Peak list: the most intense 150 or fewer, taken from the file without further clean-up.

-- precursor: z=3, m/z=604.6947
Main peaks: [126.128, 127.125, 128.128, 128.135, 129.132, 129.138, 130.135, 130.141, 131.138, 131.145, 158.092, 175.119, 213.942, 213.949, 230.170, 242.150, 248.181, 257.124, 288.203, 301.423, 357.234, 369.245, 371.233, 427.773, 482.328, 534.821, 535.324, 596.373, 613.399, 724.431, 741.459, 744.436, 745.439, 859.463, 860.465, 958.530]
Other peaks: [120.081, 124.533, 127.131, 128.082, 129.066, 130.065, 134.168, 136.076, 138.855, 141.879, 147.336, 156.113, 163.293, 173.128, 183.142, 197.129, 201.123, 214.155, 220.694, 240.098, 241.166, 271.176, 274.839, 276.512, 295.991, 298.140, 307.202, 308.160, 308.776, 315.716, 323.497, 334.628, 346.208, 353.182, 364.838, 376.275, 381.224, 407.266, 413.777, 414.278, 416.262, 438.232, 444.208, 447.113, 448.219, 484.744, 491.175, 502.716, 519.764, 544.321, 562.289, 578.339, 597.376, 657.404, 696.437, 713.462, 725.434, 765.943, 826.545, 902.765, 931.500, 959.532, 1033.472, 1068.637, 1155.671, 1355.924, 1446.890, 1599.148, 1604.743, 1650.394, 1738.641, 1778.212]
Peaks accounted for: y1 (175.119), y6 (744.436), tag reporter (129.138), b4-NH3 (724.431), y7 (859.463), tag reporter (131.138), tag reporter (130.141), tag reporter (126.128), tag reporter (129.132), tag reporter (128.135), y1-NH3 (158.092), tag reporter (127.125), tag reporter (130.135), tag reporter (131.145), b3-NH3 (596.373), tag reporter (128.128), y8 (958.530), whole tag (230.170), b3 (613.399), b2-NH3 (482.328), int. QL (242.150), y6 13C (745.439), b7++ (534.821), b4 (741.459), y2 (288.203), b7++ 13C (535.324), y7 13C (860.465), b4++ (371.233), b5++ (427.773), int. QQ (257.124), y4 (544.321), a4 (713.462), tag reporter (127.131), y2-NH3 (271.176), y3 (416.262), b4-NH3 13C (725.434), b8++ (578.339), y8 13C (959.532), b3-NH3 13C (597.376), b7 (1068.637), int. DSLQ (444.208), y5 (657.404), b3++ (307.202), int. SL-CO (173.128), int. QL-CO (214.155), int. SL (201.123), b8 (1155.671)
Assignment: (+229.16)-RLNQLVDSLQQLR, probability 0.99
PTMs: a TMT 6/10/11-plex tag on the N-terminus
Matched intensity: 66%
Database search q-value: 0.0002
Organism: Mus musculus
Observed mass: 1811.062 Da
Order taken from the database: R1-N3

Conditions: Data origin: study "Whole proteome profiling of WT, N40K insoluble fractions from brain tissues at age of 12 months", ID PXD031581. The specimen is from Mus musculus. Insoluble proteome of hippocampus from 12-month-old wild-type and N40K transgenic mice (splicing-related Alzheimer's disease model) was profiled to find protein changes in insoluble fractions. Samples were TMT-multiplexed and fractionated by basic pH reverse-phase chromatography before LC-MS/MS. Sample conditions: run type: fraction series; material: hippocampus; time: 12 months of age; extract: RIPA-insoluble fraction (8 M urea, 2% SDS); tmt mix: wild type and N40K transgenic; fraction: 25. The enzyme used for digestion was trypsin. Acquisition: HCD on Q Exactive HF.